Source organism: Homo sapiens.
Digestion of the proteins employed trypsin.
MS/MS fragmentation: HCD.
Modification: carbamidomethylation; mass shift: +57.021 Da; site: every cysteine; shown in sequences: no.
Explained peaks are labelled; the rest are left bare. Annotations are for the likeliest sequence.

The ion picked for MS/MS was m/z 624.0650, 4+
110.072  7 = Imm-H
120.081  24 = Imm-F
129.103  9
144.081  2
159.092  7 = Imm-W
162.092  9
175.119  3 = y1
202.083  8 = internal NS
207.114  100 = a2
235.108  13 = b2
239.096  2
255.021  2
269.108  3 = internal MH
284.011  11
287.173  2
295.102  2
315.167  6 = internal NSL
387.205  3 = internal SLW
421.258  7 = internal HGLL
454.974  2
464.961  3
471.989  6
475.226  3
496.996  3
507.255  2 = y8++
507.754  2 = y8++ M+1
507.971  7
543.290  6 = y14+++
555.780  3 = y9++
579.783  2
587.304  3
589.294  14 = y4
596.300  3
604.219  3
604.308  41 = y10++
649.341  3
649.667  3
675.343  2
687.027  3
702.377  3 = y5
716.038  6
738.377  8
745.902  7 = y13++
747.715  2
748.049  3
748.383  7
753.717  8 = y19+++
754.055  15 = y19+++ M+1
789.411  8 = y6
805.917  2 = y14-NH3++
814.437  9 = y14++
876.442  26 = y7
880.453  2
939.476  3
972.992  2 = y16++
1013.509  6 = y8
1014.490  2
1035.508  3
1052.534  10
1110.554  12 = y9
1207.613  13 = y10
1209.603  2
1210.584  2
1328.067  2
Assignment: SFNSLWMHGLLPPHSSLPWMR
P(correct): 99%
Mods: none; Formula: C116H169N31O27S2; Calculated monoisotopic mass: 2492.2246 Da; Cleavages seen: 12 of 20; Protein's organism: Homo sapiens; Measured neutral mass: 2492.231 Da; Residues the ladder does not order: S1-F2, N3-L5, W6-M7, G9-L11, P18-M20